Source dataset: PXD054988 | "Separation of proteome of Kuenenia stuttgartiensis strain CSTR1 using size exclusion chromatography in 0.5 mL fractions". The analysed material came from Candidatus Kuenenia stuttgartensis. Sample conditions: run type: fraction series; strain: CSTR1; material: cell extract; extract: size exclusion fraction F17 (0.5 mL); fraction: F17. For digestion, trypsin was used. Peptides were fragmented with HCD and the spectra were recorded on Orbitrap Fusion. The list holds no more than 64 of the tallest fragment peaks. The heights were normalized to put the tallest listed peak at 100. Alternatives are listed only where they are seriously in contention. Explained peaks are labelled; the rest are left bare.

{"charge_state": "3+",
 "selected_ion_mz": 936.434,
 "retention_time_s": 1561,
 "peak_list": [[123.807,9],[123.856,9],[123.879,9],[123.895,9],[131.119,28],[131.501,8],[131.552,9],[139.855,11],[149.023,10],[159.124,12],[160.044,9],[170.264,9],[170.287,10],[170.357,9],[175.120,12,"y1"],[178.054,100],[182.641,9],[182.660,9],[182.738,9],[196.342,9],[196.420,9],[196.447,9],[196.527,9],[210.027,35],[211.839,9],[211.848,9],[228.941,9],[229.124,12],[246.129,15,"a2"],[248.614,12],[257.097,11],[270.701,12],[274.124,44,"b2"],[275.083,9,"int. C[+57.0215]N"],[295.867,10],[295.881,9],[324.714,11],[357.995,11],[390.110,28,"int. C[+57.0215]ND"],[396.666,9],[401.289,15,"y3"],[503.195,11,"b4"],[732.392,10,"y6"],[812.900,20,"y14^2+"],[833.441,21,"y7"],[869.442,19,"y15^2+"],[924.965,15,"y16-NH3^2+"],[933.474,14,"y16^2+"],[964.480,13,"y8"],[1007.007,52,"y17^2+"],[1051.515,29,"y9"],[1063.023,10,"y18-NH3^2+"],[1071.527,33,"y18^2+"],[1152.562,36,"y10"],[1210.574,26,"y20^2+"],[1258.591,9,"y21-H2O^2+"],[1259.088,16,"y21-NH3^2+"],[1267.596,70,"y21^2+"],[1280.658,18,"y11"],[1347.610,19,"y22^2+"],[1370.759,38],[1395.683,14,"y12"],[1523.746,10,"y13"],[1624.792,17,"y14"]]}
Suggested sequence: IC[+57.0215]NDYEFQLTQDKTSMTSEDIIR (secure, 99%)
Backbone bonds with an ion: 19 of 22
Protein: Putative ribokinase RbsK (rbsK, Q1PYW4)